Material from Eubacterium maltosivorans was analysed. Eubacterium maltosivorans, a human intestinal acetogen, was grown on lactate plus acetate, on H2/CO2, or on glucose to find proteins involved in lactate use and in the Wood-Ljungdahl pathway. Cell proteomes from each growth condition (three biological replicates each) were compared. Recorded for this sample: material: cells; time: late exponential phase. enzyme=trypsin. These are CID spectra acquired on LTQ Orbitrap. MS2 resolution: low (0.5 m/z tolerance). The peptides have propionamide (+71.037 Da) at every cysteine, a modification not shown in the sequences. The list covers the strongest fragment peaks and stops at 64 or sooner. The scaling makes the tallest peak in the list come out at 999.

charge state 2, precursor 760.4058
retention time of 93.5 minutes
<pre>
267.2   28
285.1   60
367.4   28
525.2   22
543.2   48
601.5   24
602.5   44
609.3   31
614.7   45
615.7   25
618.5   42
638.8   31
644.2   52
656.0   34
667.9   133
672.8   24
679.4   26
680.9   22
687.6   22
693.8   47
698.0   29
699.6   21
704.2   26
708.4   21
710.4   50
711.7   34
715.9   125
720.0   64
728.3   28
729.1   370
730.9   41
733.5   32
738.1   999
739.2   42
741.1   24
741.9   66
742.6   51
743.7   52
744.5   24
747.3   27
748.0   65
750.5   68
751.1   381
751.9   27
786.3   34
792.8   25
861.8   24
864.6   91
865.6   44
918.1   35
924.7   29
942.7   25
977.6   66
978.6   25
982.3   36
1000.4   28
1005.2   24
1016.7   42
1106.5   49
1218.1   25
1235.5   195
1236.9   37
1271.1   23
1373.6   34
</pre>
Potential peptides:
1. NAVEEIFDVKVEK (high)
Modified residues: none; Molecular formula: C68H110N16O23; Precursor error: +2.7 ppm; Bond coverage: 7 of 12; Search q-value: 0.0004; Protein: Large ribosomal subunit protein uL23 (rplW, A0A4P9C8C2); Taxon: Eubacterium maltosivorans
Identified fragments:
  267.2 b3-18
  285.1 b3
  525.2 b5-18
  543.2 b5
  602.5 y5
  667.9 y11^2
  751.1 prec-18^2
  786.3 b7-17
  864.6 y7
  865.6 y7 isotope
  977.6 y8
  978.6 y8 isotope
  1000.4 b9-17
  1106.5 y9
  1235.5 y10
  1373.6 b12